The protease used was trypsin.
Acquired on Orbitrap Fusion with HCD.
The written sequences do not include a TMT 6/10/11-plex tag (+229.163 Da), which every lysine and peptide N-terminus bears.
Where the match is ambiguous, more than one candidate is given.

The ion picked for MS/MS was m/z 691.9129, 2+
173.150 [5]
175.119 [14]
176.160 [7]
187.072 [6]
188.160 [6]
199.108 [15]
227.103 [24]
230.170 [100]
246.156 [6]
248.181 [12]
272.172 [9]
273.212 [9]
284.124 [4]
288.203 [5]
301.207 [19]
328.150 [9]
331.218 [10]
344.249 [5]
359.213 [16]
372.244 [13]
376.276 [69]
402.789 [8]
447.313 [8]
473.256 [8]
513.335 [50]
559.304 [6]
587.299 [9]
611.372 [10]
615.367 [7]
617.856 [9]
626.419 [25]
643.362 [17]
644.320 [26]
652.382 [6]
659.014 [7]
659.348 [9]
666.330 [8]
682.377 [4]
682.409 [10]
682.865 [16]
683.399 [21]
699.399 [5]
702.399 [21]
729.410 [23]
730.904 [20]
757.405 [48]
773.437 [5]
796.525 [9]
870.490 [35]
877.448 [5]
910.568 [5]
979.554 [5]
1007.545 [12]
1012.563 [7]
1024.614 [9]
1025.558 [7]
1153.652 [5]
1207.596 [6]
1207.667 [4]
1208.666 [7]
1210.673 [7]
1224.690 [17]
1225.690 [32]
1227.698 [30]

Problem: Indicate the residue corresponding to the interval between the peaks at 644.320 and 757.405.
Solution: For a gap of 113.085, the match is leucine or isoleucine (L/I), with residue mass 113.084.

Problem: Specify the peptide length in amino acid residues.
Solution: 8 residues long.

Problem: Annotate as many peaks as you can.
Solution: 376.276: y1, 513.335: y2, 626.419: y3, 796.525: y5, 910.568: y6, 1024.614: y7, 359.213: b1, 473.256: b2, 587.299: b3, 644.320: b4, 757.405: b5, 870.490: b6, 1007.545: b7, 331.218: a1, 559.304: a3, 729.410: a5, 979.554: a7, 683.399: prec-NH3++, 230.170: tag ion

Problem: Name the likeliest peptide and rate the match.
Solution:
1. ENNGIIHK, probability 0.99

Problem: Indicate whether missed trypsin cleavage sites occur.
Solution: Count: 0.

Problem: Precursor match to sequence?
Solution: Calculated m/z: 691.9114; error: +2.1 ppm.

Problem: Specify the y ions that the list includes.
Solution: y1, y2, y3, y5, y6 and y7.

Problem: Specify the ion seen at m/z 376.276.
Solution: It is y1 at m/z 376.276: the last residue (K), charge 1+.